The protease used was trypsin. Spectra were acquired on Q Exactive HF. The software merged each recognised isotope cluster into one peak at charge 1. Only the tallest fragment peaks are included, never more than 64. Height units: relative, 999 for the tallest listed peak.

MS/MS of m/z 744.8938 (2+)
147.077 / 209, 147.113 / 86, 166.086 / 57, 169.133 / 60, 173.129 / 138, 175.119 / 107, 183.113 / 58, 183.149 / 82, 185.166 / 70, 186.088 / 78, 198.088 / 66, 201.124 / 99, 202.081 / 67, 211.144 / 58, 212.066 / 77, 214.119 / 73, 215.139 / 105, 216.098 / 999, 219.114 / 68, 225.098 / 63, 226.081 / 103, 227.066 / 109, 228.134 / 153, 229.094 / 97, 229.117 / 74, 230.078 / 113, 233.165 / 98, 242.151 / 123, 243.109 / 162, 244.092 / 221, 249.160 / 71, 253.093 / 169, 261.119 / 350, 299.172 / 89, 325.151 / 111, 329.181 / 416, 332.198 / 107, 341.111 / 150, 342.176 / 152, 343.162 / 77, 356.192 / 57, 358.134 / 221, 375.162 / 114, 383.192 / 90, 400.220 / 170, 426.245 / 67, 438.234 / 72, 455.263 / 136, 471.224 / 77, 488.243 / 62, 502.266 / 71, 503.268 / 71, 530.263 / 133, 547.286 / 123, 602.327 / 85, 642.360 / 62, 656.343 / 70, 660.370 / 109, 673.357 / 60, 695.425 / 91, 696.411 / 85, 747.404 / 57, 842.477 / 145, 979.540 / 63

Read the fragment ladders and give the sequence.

Neutral mass 1487.773 Da (precursor m/z 744.8938, 2+).

y ladder (C-terminus first), start = water + proton (19.018):
y1 147.077: +128.059 = Q
y2 261.119: +114.042 = N
y3 375.162: +114.043 = N
y4 488.243: +113.081 = L/I
Remaining mass between the last y ion and MH+: 1000.54 = an unresolved gap

b series (read from the N-terminus; start 1.007, a proton):
b2 216.098: +215.091 = possibly N + T, or Q + S
b3 329.181: +113.083 = L/I
b4 400.220: +71.039 = A
b5 547.286: +147.066 = F
b6 660.370: +113.084 = L/I

The complement of y 488.243 lies 341.17 from b 660.370: an unresolved gap

From these steps alone: [215.091 Da]LAFL[341.17 Da]LNNQ. Each L may be isoleucine.

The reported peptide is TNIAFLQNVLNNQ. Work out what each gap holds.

Gap 215.091 -> TN (215.091)
Gap 341.17 -> QNV (341.170)
Whole peptide: calculated 1487.773 Da, measured 1487.773.

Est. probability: 99%
Fragment ions:
- b2, 216.10
- b3, 329.18
- y2, 261.12
- y3-NH3, 358.13
- y2-NH3, 244.09
- y1, 147.08
- b4, 400.22
- y2-H2O, 243.11
- int. NI, 228.13
- int. QNV, 342.18
- int. LQNV, 455.26
- b5-NH3, 530.26
- int. LQ, 242.15
- b5, 547.29
- y3, 375.16
- b6, 660.37
- int. IAF, 332.20
- int. NN, 229.09
- b4-NH3, 383.19
- int. NIA, 299.17
- y4-NH3, 471.22
- int. NV, 214.12
- int. AF, 219.11
- b2-H2O, 198.09
- y4, 488.24
- b6-H2O, 642.36
- int. LQN, 356.19